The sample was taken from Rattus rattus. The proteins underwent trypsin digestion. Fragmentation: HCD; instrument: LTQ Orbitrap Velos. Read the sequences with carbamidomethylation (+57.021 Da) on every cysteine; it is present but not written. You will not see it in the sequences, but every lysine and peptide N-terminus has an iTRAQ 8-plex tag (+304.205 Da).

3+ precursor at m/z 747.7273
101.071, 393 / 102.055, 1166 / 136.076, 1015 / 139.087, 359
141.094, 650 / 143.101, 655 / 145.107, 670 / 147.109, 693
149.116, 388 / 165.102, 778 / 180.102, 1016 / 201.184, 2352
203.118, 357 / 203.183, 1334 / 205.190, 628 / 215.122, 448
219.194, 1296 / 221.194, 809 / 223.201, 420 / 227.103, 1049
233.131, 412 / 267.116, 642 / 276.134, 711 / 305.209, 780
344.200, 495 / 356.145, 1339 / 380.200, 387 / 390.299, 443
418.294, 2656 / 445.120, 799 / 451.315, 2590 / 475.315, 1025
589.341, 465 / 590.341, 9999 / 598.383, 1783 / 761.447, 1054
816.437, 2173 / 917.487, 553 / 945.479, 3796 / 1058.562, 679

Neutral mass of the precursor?
Taking the proton mass 1.00728 off the m/z and then multiplying by 3 gives 2240.160 Da.

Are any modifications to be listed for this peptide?
Yes: oxidation on M8.

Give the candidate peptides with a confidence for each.
* LGDPEELM[+15.9949]FQYFK | 99%

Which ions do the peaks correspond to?
  451.315 y1
  598.383 y2
  761.447 y3
  418.294 b1
  475.315 b2
  590.341 b3
  816.437 b5
  945.479 b6
  1058.562 b7
  390.299 a1
  917.487 a6
  227.103 int PE
  276.134 int FQ
  356.145 int PEE
  101.071 imm(Q)
  102.055 imm(E)
  136.076 imm(Y)
  305.209 whole tag

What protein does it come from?
N-alpha-acetyltransferase 25, NatB auxiliary subunit (Naa25, Q6QI44, Rattus norvegicus), residues 345 to 357.

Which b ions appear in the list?
b1, b2, b3, b5, b6 and b7.

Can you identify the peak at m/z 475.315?
The ion b2 accounts for m/z 475.315: the first 2 residues (LG), charge 1+.

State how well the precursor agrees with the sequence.
m/z (calc) = 747.7289; error = -2.1 ppm.